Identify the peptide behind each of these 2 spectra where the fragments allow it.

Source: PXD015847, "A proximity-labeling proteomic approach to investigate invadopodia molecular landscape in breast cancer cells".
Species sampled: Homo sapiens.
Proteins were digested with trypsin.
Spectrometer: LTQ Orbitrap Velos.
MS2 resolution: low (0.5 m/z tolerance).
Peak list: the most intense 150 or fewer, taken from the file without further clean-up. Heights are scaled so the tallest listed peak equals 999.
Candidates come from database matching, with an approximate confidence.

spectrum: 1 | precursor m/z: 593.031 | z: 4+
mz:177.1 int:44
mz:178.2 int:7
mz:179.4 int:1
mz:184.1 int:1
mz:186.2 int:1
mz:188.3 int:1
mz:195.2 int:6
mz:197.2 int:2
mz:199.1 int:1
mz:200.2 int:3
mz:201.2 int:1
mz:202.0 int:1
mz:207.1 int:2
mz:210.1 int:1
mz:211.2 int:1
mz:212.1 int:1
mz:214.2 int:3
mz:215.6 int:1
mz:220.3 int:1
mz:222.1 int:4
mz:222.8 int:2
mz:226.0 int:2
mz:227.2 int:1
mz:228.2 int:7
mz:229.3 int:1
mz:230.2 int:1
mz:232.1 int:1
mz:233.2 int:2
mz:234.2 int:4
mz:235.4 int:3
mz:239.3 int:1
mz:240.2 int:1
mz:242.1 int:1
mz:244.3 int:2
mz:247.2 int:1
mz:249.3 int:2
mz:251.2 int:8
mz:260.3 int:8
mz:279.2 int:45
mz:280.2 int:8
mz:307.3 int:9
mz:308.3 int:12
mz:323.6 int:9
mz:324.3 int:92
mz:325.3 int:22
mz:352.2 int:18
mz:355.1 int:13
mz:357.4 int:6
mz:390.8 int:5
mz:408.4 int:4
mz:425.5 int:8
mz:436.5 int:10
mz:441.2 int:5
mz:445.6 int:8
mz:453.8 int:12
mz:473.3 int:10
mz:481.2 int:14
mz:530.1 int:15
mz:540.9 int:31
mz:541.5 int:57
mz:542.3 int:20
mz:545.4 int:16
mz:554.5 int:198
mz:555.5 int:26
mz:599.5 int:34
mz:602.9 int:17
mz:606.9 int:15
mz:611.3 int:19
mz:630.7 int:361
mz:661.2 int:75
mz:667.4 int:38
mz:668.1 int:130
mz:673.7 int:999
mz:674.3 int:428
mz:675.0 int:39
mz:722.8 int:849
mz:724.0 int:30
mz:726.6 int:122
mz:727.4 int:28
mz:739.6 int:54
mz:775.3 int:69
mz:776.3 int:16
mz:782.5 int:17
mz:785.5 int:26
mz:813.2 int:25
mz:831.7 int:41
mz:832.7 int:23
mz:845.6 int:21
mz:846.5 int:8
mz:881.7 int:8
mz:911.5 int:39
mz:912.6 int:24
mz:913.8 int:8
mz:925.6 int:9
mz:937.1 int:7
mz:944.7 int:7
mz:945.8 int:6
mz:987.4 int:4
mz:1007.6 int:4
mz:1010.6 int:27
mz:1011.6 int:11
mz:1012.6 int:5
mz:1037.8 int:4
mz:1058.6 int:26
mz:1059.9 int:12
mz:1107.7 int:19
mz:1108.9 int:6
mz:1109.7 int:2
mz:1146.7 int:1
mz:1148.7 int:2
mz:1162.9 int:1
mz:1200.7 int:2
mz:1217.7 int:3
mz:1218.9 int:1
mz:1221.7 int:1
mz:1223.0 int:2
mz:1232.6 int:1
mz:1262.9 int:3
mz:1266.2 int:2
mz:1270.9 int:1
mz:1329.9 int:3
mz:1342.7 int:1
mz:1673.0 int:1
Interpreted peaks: no ion series assigned
Match: unidentified
Measured neutral mass: 2368.095 Da

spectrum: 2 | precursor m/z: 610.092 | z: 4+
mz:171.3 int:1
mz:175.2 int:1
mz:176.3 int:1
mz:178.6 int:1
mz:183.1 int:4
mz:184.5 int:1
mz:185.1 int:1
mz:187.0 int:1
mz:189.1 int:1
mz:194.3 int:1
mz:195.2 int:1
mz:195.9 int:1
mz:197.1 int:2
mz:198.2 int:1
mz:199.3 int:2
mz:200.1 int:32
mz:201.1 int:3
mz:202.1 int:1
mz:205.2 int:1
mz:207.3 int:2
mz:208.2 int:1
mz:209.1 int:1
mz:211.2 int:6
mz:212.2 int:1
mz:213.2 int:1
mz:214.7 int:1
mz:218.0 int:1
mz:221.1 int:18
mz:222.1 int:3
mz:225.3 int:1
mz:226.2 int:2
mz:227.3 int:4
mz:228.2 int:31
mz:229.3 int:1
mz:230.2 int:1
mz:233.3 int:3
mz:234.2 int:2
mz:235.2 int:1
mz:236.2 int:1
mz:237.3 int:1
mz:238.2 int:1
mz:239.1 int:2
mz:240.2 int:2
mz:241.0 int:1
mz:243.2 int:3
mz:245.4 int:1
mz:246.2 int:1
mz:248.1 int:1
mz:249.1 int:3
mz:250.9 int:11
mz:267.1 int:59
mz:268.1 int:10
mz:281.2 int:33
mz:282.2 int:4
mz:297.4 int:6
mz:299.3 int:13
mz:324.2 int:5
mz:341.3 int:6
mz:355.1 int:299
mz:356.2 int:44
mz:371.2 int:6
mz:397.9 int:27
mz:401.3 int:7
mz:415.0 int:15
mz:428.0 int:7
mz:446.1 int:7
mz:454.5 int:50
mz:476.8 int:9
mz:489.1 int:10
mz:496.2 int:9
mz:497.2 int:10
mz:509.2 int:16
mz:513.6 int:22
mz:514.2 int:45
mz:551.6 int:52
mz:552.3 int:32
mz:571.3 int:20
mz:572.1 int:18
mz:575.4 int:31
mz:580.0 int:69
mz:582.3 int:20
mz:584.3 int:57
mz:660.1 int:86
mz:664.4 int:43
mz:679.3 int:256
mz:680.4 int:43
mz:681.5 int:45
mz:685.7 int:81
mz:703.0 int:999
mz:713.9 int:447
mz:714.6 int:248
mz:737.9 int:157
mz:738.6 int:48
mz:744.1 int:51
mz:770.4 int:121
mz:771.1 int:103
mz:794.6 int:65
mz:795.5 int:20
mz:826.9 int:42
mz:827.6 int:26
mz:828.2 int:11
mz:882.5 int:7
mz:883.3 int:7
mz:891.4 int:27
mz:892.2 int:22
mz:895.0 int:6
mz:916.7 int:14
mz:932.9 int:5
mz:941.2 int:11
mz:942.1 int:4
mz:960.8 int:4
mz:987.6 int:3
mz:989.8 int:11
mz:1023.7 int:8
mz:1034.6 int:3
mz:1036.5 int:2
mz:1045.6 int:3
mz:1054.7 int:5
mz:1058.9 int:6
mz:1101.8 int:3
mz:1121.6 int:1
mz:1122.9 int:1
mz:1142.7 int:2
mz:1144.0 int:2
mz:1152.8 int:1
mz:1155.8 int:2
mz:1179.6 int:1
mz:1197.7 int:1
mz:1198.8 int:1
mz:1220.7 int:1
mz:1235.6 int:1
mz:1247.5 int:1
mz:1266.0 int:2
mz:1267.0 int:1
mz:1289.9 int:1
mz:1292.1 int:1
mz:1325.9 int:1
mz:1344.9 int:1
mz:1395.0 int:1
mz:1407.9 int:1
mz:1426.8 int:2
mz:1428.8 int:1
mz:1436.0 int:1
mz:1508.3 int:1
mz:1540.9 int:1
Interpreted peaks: 713.9 = y19^3, 228.2 = b2 +NL, 552.3 = b6, 681.5 = b7 +E, 794.6 = b8 +I, 397.9 = b8^2, 281.2 = b3-H2O, 664.4 = b7-NH3, 200.1 = a2, 737.9 = y12^2 or y20^3, 795.5 = b8 13C
Match: NLAGPVEIIGNIM[+57.0215]EISNLLNKK
Probability: 20%
Competing matches: NLAGPVEIIGNIME[+57.0215]ISNLLNKK (prob. 10%); NLAGPVEIIGNIMEISNLLNK[+57.0215]K (prob. 10%)
The peaks do not settle the modification site.
Measured neutral mass: 2436.339 Da